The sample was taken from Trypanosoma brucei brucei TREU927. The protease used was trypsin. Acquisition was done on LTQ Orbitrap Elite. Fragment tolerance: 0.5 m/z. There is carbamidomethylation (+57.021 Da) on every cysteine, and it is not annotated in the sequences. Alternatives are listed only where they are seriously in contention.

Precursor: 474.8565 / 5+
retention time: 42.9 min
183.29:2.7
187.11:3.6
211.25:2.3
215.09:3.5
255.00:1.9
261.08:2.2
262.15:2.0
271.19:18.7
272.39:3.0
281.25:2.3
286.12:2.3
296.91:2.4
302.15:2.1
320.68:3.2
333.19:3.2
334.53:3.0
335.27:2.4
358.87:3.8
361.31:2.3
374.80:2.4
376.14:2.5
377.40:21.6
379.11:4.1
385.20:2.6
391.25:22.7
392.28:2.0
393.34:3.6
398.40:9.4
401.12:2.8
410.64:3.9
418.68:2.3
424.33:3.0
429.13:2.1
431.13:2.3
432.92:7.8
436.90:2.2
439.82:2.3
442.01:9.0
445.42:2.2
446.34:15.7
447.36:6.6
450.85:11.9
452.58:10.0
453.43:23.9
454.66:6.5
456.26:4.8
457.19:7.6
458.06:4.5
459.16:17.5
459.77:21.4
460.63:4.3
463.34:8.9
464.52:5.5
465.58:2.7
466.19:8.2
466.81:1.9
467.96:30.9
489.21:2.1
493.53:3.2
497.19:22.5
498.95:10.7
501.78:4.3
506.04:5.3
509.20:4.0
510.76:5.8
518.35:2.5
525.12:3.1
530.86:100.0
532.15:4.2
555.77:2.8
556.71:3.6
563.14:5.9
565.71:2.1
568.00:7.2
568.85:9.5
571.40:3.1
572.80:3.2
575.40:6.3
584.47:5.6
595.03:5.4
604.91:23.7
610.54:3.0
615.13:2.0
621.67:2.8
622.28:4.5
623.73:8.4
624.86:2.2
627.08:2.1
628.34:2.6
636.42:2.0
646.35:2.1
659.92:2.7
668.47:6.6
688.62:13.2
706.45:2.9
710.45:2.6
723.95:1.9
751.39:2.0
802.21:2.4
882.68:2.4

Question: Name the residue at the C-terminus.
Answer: R (arginine).

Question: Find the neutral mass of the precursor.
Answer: It comes to 2369.246 Da, via (m/z − 1.00728) × 5.

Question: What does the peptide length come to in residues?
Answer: Number of residues: 21.

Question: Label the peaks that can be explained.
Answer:
- y3 +TGR, 333.19
- y5^2 +AH, 271.19
- y11^2, 623.73
- y12^2 +E, 688.62
- y13^3 +L, 497.19
- y14^3 +T, 530.86
- b5, 571.40
- b7^2 +PL, 391.25
- b8^2 or b4, 442.01

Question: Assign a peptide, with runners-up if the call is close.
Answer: LGRDEPLTLEIVQHLDAHTGR
Confidence in the match: probable, 95%
Also possible: none

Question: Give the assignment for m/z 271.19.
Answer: You are looking at y5^2 at m/z 271.19, which corresponds to the last 5 residues (AHTGR), charge 2+.

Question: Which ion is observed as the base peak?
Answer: The ion y14^3 gives the peak at m/z 530.86; it corresponds to the last 14 residues (TLEIVQHLDAHTGR), charge 3+.